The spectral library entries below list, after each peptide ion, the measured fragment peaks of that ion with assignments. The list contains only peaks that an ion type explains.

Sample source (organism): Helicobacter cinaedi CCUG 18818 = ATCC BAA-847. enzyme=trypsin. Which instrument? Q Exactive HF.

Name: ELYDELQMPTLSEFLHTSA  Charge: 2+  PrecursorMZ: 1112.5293
110.071   17 imm. H
136.075   59 imm. Y
215.139   51 a2
223.155   12 internal LH-CO
225.123   15 b2-H2O
239.114   20 internal HT
242.149   17 internal LQ
243.134   44 b2
245.076   49 internal DE
251.149   20 internal LH
279.097   49 internal YD
353.183   9 internal ELQ-H2O
358.160   32 internal DEL
371.192   13 internal ELQ
388.185   16 b3-H2O
397.181   31 y4-H2O
408.139   63 internal YDE
415.192   53 y4
477.234   9 internal LSEF
499.268   9 internal FLHT
503.213   41 b4-H2O
510.260   19 y5-H2O
521.223   37 b4
528.274   24 y5
622.272   11 a5
632.257   33 b5-H2O
650.266   33 b5
657.325   18 y6-H2O
675.339   36 y6
735.355   9 a6
745.343   14 b6-H2O
763.352   19 b6
804.385   9 y7
873.404   10 b7-H2O
891.417   35 b7
1022.450   9 b8
1184.584   31 y11-H2O
1202.604   100 y11
1315.637   13 b11-H2O
1333.649   28 b11
1444.675   21 y13-NH3
1574.760   10 y14
Estimated confidence: 0.99

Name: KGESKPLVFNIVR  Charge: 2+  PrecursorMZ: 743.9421
120.081   2 imm. F
175.119   8 y1
186.123   2 b2
198.124   2 internal SK-H2O
216.134   8 internal SK
297.156   5 b3-H2O
298.138   1 b3-NH3
315.167   8 b3
384.187   9 b4-H2O
402.199   6 b4
501.315   2 y4
512.283   3 b5-H2O
530.294   26 b5
543.341   1 y9 2+
648.383   6 y5
679.894   5 y12 2+
684.412   2 internal PLVFNI
734.944   4 precursor-H2O 2+
735.432   8 precursor-NH3 2+
740.426   1 b7
747.455   5 y6
839.494   2 b8
860.532   4 y7
957.588   100 y8
1085.689   6 y9
1172.716   9 y10
1301.756   1 y11
1312.768   2 b12
1358.779   6 y12
Estimated confidence: 0.99